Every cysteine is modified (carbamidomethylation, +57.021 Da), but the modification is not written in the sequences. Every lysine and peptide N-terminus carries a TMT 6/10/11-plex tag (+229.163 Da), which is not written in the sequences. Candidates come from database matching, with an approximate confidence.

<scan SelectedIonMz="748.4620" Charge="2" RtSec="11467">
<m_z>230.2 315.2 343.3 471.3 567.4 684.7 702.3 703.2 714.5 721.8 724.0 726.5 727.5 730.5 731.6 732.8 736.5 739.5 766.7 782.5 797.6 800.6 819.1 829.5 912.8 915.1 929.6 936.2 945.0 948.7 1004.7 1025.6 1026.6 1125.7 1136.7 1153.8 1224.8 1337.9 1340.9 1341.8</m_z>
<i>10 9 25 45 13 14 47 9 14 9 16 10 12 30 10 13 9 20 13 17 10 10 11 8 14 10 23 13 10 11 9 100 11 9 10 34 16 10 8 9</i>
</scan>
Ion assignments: {"567.4": "y5", "714.5": "y6 +F", "1025.6": "y9 +PTI", "1153.8": "y10 +Q", "343.3": "b1 +L", "471.3": "b2 +Q", "782.5": "b5 +PTI", "929.6": "b6 +F", "1125.7": "b8 +PV", "1224.8": "b9 +V", "1136.7": "y10-NH3", "315.2": "a1", "739.5": "p-H2O²⁺"}
Possible sequences:
  LQPTIFPVVPR	very strong, 99%
Calculated monoisotopic mass: 1494.9125 Da
Bonds covered: 6 of 10
Source protein: Long-chain-fatty-acid--CoA ligase 1 (Acsl1, P18163)
Observed mass: 1494.909 Da
Order taken from the database: P3-I5, P7-V8, P10-R11

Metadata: Material from Rattus norvegicus was analysed. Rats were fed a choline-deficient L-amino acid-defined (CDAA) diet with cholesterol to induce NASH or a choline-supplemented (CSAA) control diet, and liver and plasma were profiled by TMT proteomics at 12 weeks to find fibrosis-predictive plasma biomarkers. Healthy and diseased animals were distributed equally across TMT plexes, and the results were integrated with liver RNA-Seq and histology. Proteins were digested with trypsin. MS/MS on Orbitrap Fusion Lumos, fragmentation by CID. Expect fragment mass errors of up to 0.5 m/z.